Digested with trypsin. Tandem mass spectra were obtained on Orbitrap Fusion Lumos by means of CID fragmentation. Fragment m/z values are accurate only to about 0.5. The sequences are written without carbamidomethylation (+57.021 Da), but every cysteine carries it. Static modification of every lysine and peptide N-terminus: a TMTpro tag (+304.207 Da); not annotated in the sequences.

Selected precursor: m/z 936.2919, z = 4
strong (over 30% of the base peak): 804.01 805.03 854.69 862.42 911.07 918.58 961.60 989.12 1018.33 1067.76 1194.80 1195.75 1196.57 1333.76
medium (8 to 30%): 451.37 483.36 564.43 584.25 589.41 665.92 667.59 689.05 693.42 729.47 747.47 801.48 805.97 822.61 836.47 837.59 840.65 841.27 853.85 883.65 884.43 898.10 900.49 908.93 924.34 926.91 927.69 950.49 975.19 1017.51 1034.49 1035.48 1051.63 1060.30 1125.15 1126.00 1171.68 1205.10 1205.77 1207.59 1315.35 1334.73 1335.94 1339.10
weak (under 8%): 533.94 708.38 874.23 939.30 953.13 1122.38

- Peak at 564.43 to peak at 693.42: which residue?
  Gap: 128.99 | Match: glutamate (E) | Residue mass: 129.04

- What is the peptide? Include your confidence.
  1. VKETTYYDVLGVKPNATQEELK	99%

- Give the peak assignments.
  451.37 [y1] | 483.36 [b3++] | 533.94 [b4++] | 564.43 [y2] | 665.92 [b6++] | 667.59 [y9++] | 693.42 [y3] | 747.47 [b7++] | 804.01 [b13+++] | 822.61 [y4] | 836.47 [b2 or b14+++] | 854.69 [b9++] | 874.23 [b15+++] | 883.65 [y10++] | 898.10 [b16+++] | 911.07 [b10++] | 950.49 [y5] | 961.60 [y12++] | 989.12 [b12++] | 1018.33 [y13++] | 1051.63 [y6] | 1067.76 [y14++] | 1125.15 [y15++] | 1205.10 [b13++] | 1333.76 [y9] | 1334.73 [y9 isotope] | 1339.10 [y18++]

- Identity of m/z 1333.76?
  The identity of the m/z 1333.76 peak is y9: the last 9 residues (PNATQEELK), charge 1+.